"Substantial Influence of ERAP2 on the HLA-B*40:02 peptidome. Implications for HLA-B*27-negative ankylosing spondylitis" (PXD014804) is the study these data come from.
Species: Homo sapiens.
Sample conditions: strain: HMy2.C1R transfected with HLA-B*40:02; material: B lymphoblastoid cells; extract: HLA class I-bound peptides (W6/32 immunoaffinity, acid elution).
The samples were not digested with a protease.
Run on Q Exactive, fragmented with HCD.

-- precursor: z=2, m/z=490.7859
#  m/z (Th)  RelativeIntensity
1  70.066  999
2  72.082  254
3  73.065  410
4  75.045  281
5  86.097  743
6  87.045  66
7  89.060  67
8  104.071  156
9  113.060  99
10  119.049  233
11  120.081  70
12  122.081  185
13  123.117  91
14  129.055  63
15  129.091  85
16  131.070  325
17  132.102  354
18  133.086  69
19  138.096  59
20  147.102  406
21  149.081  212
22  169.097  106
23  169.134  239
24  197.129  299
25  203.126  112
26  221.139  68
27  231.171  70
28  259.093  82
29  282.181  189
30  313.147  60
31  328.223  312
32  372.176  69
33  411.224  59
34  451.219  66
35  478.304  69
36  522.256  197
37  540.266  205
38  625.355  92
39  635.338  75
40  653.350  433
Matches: {"EELPALPVL": "near certain"}
Modified residues: none; Monoisotopic mass: 979.5590 Da; Intensity explained: 61%; Cleavages seen: 6 of 8; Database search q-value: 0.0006; Species: Homo sapiens
Fragment matches:
70.066	immonium P
72.082	immonium V
86.097	immonium L/I
132.102	y1
169.097	int. PA
169.134	int. PV-28
197.129	int. PV
231.171	y2
259.093	b2
282.181	int. LPA
328.223	y3
372.176	b3
411.224	int. ELPA
451.219	b4-18
478.304	int. PALPV
522.256	b5-18
540.266	b5
625.355	a6
635.338	b6-18
653.350	b6